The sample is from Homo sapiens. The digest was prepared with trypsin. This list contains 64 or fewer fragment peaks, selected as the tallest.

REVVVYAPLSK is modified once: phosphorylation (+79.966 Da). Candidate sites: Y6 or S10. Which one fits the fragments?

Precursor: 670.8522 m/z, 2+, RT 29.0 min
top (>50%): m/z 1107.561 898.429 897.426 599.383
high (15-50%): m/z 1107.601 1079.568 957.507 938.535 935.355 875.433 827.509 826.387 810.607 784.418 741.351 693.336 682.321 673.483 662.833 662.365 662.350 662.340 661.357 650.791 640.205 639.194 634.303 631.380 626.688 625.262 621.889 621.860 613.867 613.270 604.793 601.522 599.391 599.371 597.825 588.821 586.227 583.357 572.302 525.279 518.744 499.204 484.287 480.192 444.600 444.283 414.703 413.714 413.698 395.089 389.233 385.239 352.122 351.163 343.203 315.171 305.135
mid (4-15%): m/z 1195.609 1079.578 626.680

The answer is Y6, corresponding to REVVVY[+79.9663]APLSK. The assignment to Y6 agrees with y4 at 444.283, b7 at 897.426 and b9 at 1107.561, while the assignment to S10 does not.

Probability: 0.99
What each peak is:
y4 444.283
b4 484.287
b5 583.357
b6 826.387
b6++ 413.698
b7 897.426
b9 1107.561
a9 1079.568
prec-H3PO4++ 621.860
prec-NH3++ 662.340